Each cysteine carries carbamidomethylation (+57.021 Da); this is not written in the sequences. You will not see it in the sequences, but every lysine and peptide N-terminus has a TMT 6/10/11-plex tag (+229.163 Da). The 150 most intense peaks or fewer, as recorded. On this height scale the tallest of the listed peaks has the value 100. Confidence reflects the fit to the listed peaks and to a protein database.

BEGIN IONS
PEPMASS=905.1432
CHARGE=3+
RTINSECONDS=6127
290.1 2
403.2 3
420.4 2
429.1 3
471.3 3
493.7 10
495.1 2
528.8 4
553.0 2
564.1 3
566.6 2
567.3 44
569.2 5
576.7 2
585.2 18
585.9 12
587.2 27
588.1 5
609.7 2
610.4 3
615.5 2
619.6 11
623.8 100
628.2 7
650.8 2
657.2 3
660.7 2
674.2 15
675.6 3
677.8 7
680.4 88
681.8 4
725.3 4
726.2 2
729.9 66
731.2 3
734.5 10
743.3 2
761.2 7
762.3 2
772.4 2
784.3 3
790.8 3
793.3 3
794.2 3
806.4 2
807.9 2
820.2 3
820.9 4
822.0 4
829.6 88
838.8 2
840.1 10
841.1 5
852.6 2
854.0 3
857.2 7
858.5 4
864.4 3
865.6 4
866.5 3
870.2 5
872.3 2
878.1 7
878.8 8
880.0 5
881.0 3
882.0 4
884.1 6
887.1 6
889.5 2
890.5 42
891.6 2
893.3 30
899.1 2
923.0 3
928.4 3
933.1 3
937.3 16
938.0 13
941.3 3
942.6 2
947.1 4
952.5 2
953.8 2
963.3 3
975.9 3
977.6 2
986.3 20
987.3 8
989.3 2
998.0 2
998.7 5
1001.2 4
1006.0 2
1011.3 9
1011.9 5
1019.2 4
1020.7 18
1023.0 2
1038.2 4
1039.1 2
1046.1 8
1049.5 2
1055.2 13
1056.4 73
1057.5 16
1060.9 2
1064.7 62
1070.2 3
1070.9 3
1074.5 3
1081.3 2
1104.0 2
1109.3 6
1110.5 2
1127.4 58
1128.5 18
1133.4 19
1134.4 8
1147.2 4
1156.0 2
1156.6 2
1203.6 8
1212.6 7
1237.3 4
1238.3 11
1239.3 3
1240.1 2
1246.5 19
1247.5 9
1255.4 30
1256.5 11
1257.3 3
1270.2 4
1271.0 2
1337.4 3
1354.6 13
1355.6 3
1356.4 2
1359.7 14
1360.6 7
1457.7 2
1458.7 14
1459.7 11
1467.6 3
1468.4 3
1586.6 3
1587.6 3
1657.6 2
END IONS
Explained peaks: nothing assigned
Peptide candidates: unassigned

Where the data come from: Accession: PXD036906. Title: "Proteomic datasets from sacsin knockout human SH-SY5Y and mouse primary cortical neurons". Sample organism: Mus musculus. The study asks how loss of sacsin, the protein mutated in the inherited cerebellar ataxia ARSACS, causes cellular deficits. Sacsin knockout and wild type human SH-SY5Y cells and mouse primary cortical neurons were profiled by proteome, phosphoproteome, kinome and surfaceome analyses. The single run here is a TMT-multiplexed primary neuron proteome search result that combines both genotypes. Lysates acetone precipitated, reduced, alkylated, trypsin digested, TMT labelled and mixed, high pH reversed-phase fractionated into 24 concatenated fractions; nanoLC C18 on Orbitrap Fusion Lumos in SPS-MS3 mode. Digestion protease: trypsin. The fragments were produced by CID. The fragment scans are low resolution (about ±0.5 m/z).